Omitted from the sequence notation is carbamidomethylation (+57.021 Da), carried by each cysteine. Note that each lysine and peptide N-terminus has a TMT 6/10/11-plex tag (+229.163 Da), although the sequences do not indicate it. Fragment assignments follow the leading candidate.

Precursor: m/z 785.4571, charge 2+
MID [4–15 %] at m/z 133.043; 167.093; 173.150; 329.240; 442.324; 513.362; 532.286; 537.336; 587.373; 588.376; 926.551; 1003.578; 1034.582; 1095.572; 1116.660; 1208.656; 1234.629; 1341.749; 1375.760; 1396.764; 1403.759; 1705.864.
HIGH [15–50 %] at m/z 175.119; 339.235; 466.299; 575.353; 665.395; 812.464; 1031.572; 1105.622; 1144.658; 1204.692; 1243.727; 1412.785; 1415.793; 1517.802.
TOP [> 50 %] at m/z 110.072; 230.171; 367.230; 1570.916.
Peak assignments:
y1 +R	175.119
y5	532.286
b1 +H	367.230
b2 +V	466.299
b3 +A	537.336
b4 +Q	665.395
b5 +F	812.464
a1	339.235
H immonium	110.072
tag ion	230.171
Match: HVAQFLIGTAQR (confident, 99%)
Modifications: only the fixed ones
Error: +0.4 ppm
Explained intensity: 43%
Backbone bonds with an ion: 7 of 11
Protein: Pre-mRNA-splicing factor ATP-dependent RNA helicase DHX16 (DHX16, O60231)
Location: 25-36
Protein's organism: Homo sapiens
Residues the ladder does not order: G8-Q11

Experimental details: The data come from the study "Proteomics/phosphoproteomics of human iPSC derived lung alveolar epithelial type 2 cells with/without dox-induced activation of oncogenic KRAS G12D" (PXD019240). Sample: Homo sapiens. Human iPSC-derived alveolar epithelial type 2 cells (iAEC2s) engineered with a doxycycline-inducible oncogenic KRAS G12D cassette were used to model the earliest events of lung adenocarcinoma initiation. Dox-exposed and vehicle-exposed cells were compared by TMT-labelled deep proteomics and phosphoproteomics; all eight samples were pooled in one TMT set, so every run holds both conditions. The sample: strain: iPSC line with NKX2-1 GFP and SFTPC tdTomato reporters; material: iPSC-derived alveolar epithelial type 2 cells; genotype: doxycycline-inducible KRAS G12D in AAVS1; extract: whole proteome; tmt mix: doxycycline vs vehicle. The digesting enzyme was trypsin. The instrument in this experiment was Q Exactive HF-X. Note that fragments of known charge are reported as if singly charged.